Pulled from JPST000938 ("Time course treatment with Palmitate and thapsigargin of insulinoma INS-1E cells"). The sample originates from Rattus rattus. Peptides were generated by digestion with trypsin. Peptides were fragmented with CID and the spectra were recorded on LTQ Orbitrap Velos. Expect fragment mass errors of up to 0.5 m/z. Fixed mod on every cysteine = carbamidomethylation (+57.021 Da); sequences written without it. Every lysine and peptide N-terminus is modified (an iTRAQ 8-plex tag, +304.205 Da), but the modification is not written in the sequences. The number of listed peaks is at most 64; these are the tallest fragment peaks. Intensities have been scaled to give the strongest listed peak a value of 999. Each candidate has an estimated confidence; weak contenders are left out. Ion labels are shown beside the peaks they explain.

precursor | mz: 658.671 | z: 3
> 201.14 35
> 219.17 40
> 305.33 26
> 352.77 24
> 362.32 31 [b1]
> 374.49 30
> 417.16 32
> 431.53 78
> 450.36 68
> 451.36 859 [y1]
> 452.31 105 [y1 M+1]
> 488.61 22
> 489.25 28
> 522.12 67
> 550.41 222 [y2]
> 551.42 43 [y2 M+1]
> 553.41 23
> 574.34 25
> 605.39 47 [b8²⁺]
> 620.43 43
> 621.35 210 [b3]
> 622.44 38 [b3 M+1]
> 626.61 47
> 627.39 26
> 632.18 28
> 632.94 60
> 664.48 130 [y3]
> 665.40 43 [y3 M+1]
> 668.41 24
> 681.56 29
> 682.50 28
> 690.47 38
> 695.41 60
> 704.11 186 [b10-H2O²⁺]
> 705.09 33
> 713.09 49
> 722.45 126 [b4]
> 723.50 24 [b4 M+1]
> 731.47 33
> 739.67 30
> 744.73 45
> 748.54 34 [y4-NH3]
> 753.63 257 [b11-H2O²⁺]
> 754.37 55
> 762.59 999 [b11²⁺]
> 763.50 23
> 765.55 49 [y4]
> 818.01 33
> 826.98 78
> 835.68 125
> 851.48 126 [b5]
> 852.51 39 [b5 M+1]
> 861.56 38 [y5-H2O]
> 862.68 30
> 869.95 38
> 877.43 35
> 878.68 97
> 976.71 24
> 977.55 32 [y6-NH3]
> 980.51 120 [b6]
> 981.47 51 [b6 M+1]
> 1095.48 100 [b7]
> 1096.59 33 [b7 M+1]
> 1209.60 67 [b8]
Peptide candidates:
- GCVTEEDNTNVK | 99%
Bonds covered: 10 of 11
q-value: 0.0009
Neutral mass: 1972.991 Da
Stretches of unproven order: C2-V3